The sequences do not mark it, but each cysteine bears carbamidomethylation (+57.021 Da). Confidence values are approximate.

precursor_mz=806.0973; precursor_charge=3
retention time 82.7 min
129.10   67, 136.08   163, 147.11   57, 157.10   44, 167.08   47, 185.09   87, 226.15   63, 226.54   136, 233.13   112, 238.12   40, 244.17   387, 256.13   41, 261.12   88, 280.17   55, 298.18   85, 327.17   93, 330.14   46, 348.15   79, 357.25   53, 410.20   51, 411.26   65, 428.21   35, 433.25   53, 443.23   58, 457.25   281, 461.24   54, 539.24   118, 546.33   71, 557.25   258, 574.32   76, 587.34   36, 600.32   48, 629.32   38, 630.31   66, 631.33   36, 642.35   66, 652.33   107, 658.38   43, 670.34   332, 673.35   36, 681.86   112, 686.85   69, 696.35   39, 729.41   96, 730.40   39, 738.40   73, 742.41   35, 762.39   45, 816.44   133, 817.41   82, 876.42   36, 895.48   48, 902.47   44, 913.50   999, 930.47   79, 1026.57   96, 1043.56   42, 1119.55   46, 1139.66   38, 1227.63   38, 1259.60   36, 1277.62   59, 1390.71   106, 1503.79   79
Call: YPSLLGMNKDGTLIPSAATEIPK [confident]
Chemical formula: C108H178N26O34S; Calculated monoisotopic mass: 2415.2719 Da; Precursor error: -0.8 ppm; Share of listed intensity explained: 73%; From protein: ABC-type dipeptide transport system, periplasmic component (Ferpe_1462, H9UDD8); Organism: Fervidobacterium pennivorans
Fragment annotation:
y1-H2O+	129.10
imm. Y	136.08
y1+	147.11
int(PS-CO)	157.10
int(PS-H2O)	167.08
int(PS)	185.09
y2-H2O+	226.15
a2+	233.13
int(PSA-H2O)	238.12
y2+	244.17
int(PSA)	256.13
b2+	261.12
int(PSL-H2O)	280.17
int(PSL)	298.18
int(PSAA)	327.17
b3-H2O+	330.14
b3+	348.15
y3+	357.25
int(PSLL)	411.26
int(PSAAT)	428.21
a4+	433.25
b4-H2O+	443.23
y9++	457.25
b4+	461.24
a5+	546.33
int(PSAATE)	557.25
b5+	574.32
y5+	587.34
b12-H2O++	630.31
y6+	658.38
b13-H2O++	686.85
y7+	729.41
b7+	762.39
y8+	816.44
y9+	913.50
y10+	1026.57
b10+	1119.55
y11+	1139.66
b12-H2O+	1259.60
b12+	1277.62
b13+	1390.71
b14+	1503.79

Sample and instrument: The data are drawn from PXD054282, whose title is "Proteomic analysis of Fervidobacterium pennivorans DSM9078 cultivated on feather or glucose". Origin (species): Fervidobacterium pennivorans DSM 9078. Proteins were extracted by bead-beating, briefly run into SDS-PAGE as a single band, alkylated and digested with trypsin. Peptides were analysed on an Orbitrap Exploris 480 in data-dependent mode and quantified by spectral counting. Sample details: strain: DSM 9078; genome: CP003260. Protein digestion was performed with trypsin. Spectra from Orbitrap Exploris 480.